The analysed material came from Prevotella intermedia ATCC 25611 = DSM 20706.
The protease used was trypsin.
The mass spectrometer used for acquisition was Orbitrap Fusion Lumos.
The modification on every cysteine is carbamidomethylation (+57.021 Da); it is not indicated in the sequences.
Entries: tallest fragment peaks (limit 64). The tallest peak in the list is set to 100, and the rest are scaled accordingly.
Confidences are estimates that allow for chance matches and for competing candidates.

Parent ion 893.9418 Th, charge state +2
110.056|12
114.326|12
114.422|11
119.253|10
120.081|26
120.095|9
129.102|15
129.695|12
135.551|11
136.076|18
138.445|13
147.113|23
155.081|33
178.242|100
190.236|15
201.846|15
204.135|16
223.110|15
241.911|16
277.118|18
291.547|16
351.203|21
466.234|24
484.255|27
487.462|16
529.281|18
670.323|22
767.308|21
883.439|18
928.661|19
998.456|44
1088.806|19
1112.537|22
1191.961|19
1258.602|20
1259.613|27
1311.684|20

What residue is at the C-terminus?
Lysine, K.

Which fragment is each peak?
imm(F) = 120.081 | y1-H2O = 129.102 | y1 = 147.113 | b2 = 155.081 | y2 = 204.135 | y3 = 351.203 | y4 = 466.234 | b5 = 529.281 | y6 = 670.323 | y9 = 883.439 | y10 = 998.456 | y12 = 1258.602 | y12 M+1 = 1259.613

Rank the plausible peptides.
{"GPFNLFLDGGVGFDFGK": "99%"}

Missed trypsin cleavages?
None were missed.

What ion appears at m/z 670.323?
The m/z 670.323 peak is y6, meaning the last 6 residues (GFDFGK), charge 1+.

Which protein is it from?
Outer membrane protein beta-barrel domain-containing protein (CLI71_09310, A0A246ETZ5), residues 110 to 126; it is shared, with other genes numbering 9.